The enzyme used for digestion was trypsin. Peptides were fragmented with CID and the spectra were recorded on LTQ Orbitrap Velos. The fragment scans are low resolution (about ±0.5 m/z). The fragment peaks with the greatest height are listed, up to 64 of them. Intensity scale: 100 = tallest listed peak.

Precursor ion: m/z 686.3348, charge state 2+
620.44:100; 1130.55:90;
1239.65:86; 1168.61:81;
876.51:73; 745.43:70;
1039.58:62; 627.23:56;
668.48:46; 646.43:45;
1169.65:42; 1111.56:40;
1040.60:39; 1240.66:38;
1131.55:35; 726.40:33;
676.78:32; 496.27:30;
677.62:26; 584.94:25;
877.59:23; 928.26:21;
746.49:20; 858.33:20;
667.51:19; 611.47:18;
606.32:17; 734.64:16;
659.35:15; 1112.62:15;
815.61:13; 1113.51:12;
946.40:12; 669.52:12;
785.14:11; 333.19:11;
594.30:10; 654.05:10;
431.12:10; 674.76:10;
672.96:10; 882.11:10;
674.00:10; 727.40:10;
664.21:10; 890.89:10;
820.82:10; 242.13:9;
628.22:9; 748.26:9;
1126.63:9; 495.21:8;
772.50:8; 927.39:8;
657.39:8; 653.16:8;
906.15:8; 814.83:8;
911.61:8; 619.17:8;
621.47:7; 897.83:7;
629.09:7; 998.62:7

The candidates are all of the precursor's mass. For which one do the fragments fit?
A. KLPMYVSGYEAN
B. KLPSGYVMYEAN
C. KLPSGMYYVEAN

B, sequence KLPSGYVMYEAN. The b and y ion matches total 10 for A, 15 for B and 9 for C.

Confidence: confident
What each peak is: y3 at 333.19; y4 at 496.27; y5 at 627.23; y6 at 726.40; y8 at 946.40; y10 at 1130.55; b2 at 242.13; b6 at 646.43; b7 at 745.43; b8 at 876.51; b9 at 1039.58; b10 at 1168.61; b10^2 at 584.94; b11 at 1239.65; b11^2 at 620.44; y5 M+1 at 628.22; y6 M+1 at 727.40; b7 M+1 at 746.49; b8 M+1 at 877.59; b9 M+1 at 1040.60; y10 M+1 at 1131.55; b10 M+1 at 1169.65; b11 M+1 at 1240.66